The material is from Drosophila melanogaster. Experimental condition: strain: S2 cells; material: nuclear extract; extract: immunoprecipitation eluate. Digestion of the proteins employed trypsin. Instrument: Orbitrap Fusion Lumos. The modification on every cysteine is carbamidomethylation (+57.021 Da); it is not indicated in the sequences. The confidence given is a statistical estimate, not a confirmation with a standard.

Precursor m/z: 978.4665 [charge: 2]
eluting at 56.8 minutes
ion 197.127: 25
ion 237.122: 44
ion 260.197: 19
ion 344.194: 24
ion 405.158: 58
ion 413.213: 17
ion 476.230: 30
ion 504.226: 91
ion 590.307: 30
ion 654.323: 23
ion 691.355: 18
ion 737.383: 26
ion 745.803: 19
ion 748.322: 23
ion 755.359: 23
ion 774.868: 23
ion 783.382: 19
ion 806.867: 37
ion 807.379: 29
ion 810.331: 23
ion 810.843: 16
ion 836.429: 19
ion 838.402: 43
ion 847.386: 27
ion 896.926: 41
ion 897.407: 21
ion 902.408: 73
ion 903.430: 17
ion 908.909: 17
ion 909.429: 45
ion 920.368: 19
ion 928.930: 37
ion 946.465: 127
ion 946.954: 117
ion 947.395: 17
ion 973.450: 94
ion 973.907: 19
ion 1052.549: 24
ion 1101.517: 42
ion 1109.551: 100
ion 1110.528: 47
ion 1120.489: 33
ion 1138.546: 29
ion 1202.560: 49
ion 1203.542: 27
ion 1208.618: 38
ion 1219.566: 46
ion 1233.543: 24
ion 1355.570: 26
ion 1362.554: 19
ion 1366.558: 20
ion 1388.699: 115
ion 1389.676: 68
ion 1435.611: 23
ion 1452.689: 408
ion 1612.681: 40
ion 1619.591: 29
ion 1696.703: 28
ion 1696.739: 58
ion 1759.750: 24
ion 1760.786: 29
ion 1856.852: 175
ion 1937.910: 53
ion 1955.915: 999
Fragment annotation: {"260.197": "y2", "590.307": "y5", "737.383": "y6", "1109.551": "y10", "1208.618": "y11", "1452.689": "y13", "806.867": "y14^2", "1856.852": "y16", "928.930": "y16^2", "197.127": "b2", "344.194": "b3", "504.226": "b4", "748.322": "b6", "847.386": "b7", "1120.489": "b10", "1219.566": "b11", "1696.739": "b15", "1388.699": "y13-CH4SO", "774.868": "y14-CH4SO^2", "896.926": "y16-CH4SO^2", "783.382": "b7-CH4SO", "476.230": "a4", "946.465": "parent-CH4SO^2", "1955.915": "parent", "405.158": "internal PFC"}
Potential peptides:
#1 VPFCPM(ox)VGSEVFSNEIK (firm, 99%)
Error: +0.8 ppm
Explained intensity: 66%
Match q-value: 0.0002
Protein's organism: Drosophila melanogaster
Stretches of unproven order: P5-M6, G8-E10, S13-E15, I16-K17